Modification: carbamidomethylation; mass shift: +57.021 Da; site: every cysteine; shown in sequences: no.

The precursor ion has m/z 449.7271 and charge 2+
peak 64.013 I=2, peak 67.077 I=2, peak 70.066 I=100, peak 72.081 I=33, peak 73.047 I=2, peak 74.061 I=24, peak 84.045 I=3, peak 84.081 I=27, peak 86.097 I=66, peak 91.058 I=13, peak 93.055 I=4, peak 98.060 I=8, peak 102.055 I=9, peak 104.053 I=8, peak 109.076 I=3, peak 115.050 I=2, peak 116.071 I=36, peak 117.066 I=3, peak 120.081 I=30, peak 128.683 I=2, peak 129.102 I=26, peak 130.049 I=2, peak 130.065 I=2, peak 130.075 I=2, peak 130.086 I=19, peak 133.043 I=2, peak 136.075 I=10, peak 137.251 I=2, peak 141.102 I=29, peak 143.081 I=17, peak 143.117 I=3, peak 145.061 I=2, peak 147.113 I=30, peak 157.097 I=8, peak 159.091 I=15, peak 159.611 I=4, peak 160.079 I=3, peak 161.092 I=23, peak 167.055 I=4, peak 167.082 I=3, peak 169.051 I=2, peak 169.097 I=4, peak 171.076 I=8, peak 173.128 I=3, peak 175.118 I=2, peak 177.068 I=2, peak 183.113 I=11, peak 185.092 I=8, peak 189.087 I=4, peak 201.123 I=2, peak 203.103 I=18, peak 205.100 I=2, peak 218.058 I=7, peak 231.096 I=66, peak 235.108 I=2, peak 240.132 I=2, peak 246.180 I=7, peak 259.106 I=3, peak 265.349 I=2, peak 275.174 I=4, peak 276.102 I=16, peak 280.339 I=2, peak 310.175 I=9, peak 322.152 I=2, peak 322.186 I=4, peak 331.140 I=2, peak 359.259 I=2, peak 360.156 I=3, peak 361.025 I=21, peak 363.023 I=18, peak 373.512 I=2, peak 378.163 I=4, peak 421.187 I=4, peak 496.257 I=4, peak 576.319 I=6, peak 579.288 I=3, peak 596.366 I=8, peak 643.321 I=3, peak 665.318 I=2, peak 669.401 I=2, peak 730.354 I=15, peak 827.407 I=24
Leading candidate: APSFWYK
Probability correct: 99%
Elemental formula: C46H59N9O10
Explained intensity: 38%
Bonds covered: 6 of 6
From protein: Interleukin-6 receptor subunit beta (IL6ST, P40189)
Organism: Homo sapiens
Observed mass: 897.440 Da
Order not fixed by the main ion series: none
Annotation:
P immonium	70.066
K-17 immonium	84.081
F immonium	120.081
y1-18	129.102
y1-17	130.086
Y immonium	136.075
a2	141.102
y1	147.113
W immonium	159.091
b2	169.097
y2	310.175
internal-SFW	421.187
y3	496.257
y4	643.321
y5	730.354
y6	827.407

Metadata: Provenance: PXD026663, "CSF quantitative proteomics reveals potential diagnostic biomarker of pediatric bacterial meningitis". Organism: Homo sapiens. The sample: material: cerebrospinal fluid. Digest: trypsin. Which instrument? Q Exactive. Charge deconvolution was applied to those fragments whose charge was readable.